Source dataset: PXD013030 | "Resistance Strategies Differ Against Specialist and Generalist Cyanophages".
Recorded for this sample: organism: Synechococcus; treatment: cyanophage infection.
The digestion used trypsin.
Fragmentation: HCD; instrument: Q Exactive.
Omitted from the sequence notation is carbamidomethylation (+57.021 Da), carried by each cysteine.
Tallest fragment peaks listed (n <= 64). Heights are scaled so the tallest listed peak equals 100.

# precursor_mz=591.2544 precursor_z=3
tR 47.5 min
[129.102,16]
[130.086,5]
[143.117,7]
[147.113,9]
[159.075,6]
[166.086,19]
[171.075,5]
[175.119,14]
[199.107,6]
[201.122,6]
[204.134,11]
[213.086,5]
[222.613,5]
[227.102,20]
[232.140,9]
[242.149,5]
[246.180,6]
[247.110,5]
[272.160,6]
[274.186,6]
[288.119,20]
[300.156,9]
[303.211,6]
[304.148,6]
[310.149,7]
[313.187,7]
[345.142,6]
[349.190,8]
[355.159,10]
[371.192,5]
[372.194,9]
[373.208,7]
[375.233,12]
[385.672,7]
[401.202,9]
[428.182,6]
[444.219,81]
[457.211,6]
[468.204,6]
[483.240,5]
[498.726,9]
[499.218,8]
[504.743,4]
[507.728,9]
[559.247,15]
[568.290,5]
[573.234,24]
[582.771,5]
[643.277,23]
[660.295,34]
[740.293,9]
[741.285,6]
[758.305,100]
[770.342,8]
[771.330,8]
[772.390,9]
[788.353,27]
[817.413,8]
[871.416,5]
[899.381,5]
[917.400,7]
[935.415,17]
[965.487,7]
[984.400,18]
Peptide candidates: {"NRGEGEDPEQTDPDRG": "confident, 99%"}
Calculated mass: 1770.7405 Da; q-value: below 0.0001; Precursor neutral mass: 1770.741 Da
Annotated peaks: 199.107 (int(PE-CO)), 213.086 (int(DP)), 222.613 (y4^2), 227.102 (int(PE)), 232.140 (y2), 345.142 (int(QTD)), 355.159 (int(PEQ)), 385.672 (y7-H2O^2), 428.182 (b8^2), 444.219 (y4), 457.211 (b4), 498.726 (y9-H2O^2), 499.218 (y9-NH3^2), 507.728 (y9^2), 559.247 (y5), 643.277 (b6), 660.295 (y6), 740.293 (b7-H2O), 741.285 (b7-NH3), 758.305 (b7), 770.342 (y7-H2O), 771.330 (y7-NH3), 788.353 (y7), 899.381 (y8-H2O), 917.400 (y8), 984.400 (b9)